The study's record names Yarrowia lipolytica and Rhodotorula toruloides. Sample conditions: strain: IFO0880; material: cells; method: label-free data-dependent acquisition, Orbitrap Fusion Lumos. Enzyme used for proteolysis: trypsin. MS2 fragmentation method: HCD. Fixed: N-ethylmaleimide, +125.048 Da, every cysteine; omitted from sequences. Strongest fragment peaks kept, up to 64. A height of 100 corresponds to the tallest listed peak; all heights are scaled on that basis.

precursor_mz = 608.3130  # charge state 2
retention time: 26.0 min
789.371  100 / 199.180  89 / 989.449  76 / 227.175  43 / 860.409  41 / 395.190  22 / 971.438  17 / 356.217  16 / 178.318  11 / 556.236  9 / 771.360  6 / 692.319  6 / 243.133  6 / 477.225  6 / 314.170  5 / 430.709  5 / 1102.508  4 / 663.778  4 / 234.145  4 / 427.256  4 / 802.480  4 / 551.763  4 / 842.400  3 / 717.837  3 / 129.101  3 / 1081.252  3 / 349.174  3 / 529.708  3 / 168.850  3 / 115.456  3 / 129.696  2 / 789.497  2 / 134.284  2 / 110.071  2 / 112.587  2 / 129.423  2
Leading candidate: LIEAPSQQDSK (confidence 99%)
Mods: none; Error: -2.3 ppm
Ions assigned: 234.145: y(2) | 349.174: y(3) | 477.225: y(4) | 692.319: y(6) | 789.371: y(7) | 395.190: y(7)(2+) | 860.409: y(8) | 430.709: y(8)(2+) | 989.449: y(9) | 551.763: y(10)(2+) | 227.175: b(2) | 356.217: b(3) | 427.256: b(4) | 129.101: y(1)-H2O | 771.360: y(7)-H2O | 842.400: y(8)-H2O | 971.438: y(9)-H2O | 199.180: a(2) | 243.133: int. IE | 314.170: int. IEA | 556.236: int. PSQQD